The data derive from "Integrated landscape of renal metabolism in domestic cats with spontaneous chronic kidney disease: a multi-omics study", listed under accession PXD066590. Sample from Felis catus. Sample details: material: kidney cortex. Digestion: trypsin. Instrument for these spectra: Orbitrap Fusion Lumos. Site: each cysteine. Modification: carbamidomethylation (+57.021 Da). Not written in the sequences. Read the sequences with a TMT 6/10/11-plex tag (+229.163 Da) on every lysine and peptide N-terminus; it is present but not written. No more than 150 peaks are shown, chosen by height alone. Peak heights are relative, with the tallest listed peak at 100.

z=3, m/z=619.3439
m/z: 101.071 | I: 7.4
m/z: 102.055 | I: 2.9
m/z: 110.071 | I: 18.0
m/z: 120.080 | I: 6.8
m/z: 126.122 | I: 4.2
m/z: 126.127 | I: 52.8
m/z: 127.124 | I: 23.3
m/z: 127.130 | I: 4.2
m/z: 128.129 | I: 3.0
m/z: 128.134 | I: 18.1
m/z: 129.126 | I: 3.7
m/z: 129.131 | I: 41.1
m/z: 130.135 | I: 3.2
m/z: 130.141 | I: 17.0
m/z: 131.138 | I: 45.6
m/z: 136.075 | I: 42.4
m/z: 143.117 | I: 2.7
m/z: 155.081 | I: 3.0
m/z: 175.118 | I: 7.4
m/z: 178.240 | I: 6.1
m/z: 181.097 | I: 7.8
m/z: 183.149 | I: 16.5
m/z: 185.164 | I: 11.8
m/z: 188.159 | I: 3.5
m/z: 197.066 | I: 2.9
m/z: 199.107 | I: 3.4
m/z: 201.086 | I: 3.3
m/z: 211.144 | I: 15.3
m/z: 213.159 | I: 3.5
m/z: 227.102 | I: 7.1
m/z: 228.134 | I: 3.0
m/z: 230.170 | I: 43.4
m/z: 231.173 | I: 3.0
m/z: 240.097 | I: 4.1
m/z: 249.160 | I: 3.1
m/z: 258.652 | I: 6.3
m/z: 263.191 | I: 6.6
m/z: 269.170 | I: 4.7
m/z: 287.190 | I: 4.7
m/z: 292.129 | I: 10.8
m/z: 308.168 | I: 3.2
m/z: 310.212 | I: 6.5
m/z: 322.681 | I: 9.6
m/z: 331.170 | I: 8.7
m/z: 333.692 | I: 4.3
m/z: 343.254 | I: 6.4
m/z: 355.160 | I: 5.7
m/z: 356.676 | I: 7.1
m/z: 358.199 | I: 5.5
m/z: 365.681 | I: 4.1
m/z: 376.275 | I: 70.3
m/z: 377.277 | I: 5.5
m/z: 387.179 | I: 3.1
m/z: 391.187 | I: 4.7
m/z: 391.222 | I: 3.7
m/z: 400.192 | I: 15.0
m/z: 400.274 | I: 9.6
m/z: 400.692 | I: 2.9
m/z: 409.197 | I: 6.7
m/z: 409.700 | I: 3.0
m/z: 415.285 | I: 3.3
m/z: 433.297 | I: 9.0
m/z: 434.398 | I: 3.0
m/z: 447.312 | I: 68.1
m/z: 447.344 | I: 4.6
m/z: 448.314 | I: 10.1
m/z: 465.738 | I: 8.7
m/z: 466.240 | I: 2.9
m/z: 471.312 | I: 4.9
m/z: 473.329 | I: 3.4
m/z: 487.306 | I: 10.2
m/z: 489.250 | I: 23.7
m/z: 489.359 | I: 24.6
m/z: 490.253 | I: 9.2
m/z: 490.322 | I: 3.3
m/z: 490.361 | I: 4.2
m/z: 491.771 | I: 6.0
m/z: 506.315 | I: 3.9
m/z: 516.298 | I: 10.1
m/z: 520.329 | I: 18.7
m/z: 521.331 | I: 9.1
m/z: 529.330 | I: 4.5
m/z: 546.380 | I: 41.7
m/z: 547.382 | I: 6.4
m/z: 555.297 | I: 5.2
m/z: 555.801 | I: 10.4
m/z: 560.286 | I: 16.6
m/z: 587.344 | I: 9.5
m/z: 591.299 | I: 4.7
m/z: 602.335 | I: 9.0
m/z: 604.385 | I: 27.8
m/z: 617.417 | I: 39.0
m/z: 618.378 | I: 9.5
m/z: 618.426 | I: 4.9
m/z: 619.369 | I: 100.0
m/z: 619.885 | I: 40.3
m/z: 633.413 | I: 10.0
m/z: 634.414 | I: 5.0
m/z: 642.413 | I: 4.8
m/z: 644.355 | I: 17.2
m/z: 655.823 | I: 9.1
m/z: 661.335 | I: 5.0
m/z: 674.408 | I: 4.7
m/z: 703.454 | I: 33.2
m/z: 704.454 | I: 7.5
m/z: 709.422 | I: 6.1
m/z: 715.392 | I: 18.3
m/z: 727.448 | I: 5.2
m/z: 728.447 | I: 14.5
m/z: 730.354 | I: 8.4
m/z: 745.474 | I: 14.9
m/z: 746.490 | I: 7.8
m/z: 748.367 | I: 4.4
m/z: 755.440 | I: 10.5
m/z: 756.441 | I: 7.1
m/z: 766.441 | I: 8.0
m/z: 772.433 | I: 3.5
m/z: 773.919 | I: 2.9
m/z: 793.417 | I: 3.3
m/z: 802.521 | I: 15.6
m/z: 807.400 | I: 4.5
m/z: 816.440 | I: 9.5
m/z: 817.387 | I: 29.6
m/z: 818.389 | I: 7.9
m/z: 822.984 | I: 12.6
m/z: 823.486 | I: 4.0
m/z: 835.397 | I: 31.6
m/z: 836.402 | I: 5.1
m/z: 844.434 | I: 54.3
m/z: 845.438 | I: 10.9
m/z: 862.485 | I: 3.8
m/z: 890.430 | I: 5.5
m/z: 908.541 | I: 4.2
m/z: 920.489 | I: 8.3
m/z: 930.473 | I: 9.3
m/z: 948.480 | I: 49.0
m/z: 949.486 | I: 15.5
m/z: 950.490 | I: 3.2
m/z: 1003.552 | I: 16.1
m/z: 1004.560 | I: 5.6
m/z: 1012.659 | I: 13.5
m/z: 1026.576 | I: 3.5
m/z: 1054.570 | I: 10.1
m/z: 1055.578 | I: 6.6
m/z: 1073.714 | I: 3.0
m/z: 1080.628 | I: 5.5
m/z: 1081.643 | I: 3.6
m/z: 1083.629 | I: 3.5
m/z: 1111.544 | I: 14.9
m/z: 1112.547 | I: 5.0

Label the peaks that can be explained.
y_1: 376.275
y_2: 447.312
y_3: 546.380
y_4: 617.417
y_5: 745.474
y_6: 908.541
b_1: 287.190
b_3: 489.250
b_4: 560.286
b_5: 661.335
b_6: 748.367
b_7: 835.397
b_8: 948.480
b_9: 1111.544
y_5-NH3: 728.447
b_6-H2O: 730.354
b_7-H2O: 817.387
b_8-H2O: 930.473
a_7: 807.400
a_8: 920.489
imm(Q): 101.071
imm(Y): 136.075
cleaved tag: 230.170
reporter: 126.122
reporter: 126.127
reporter: 127.124
reporter: 127.130
reporter: 128.129
reporter: 128.134
reporter: 129.126
reporter: 129.131
reporter: 130.135
reporter: 130.141
reporter: 131.138
cleaved tag+i: 231.173
y_1+i: 377.277
y_2+i: 448.314
b_3+i: 490.253
y_3+i: 547.382
y_4+i: 618.426
b_7-H2O+i: 818.389
b_7+i: 836.402
b_8+i: 949.486
b_8+2i: 950.490
b_9+i: 1112.547

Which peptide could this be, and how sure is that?
GSN[Deamidated]ATSSLYQAVAK
How sure: 98%
Other possibilities: none in contention

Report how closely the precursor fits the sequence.
Taking 619.3437 as the calculated m/z, the error equals +0.3 ppm.